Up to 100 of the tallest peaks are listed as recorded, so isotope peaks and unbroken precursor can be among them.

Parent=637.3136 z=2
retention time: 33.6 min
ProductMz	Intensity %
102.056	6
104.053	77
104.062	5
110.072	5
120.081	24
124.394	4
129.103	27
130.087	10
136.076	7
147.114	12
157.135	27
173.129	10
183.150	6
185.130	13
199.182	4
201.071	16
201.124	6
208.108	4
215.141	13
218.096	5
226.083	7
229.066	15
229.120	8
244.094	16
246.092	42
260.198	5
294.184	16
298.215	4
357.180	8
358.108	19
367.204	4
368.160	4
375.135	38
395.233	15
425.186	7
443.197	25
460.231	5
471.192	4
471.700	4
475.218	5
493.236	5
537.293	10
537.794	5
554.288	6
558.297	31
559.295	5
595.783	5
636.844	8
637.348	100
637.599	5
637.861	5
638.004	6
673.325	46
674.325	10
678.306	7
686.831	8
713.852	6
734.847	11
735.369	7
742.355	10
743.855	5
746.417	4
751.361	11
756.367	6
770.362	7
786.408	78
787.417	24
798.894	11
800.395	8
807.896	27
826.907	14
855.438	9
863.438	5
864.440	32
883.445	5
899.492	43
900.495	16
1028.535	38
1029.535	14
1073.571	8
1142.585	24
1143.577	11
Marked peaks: 147.11 [y1], 294.18 [y2], 395.23 [y3], 558.30 [y4], 673.33 [y5], 786.41 [y6], 899.49 [y7], 1028.54 [y8], 1142.59 [y9], 246.09 [b2], 375.14 [b3], 129.10 [y1-H2O], 130.09 [y1-NH3], 229.07 [b2-NH3], 358.11 [b3-NH3], 471.19 [b4-NH3], 218.10 [a2], 201.12 [int. LD-CO], 226.08 [int. NE-H2O], 229.12 [int. LD], 244.09 [int. NE], 357.18 [int. NEL], 493.24 [int. LDYT], 102.06 [imm E], 104.05 [imm M], 120.08 [imm F], 136.08 [imm Y], 674.33 [y5 13C], 787.42 [y6 13C], 900.50 [y7 13C], 1029.54 [y8 13C]
First choice: MNELLDYTFK, 99%
Molecular formula: C58H88N12O18S
Monoisotopic mass: 1272.6060 Da
Cleavages seen: 9 of 9
Termini: one end was not made by the enzyme

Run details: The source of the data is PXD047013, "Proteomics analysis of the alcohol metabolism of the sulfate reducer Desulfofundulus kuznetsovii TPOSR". The sample comes from Desulfofundulus sp. TPOSR. Recorded for this sample: strain: TPOSR (DSM 110707); genome: GCF_011393055.1; material: cells; treatment: methanol (20 mM) as electron donor; time: mid-exponential phase. Proteins were cut into peptides with trypsin. MS instrument: Orbitrap Exploris 480 | fragmentation: HCD.